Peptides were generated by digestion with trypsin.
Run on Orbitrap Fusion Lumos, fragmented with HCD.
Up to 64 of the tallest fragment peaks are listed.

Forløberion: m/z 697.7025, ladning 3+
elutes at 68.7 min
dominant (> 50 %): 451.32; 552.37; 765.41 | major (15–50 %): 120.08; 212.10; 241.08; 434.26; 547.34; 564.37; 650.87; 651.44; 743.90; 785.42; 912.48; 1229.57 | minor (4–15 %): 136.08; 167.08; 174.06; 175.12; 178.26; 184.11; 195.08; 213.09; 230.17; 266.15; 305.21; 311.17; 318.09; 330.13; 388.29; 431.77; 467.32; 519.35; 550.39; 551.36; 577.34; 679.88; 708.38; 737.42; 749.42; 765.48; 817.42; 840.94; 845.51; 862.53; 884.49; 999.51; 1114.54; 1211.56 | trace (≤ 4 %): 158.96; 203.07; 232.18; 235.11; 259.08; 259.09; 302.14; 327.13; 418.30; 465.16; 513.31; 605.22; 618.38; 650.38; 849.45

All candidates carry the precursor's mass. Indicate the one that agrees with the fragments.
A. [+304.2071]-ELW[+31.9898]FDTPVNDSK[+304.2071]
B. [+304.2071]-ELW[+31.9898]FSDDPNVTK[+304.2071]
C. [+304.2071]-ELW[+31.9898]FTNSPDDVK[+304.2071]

Option B: [+304.2071]-ELW[+31.9898]FSDDPNVTK[+304.2071]. Compare the matched b and y ions: 5 for A, 13 for B and 6 for C.

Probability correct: 0.90
Annotation: 120.08 = imm(F), 184.11 = PN-CO internal, 203.07 = SD internal, 212.10 = PN internal, 213.09 = DP internal, 235.11 = FS internal, 305.21 = intact tag, 311.17 = PNV internal, 318.09 = SDD internal, 327.13 = DPN internal, 431.77 = y5 2+, 434.26 = b1, 451.32 = y1, 465.16 = FSDD internal, 519.35 = a2, 547.34 = b2, 552.37 = y2, 651.44 = y3, 737.42 = a3, 765.41 = b3, 765.48 = y4, 845.51 = y5-NH3, 862.53 = y5, 884.49 = a4, 912.48 = b4, 999.51 = b5, 1114.54 = b6, 1211.56 = b7-H2O, 1229.57 = b7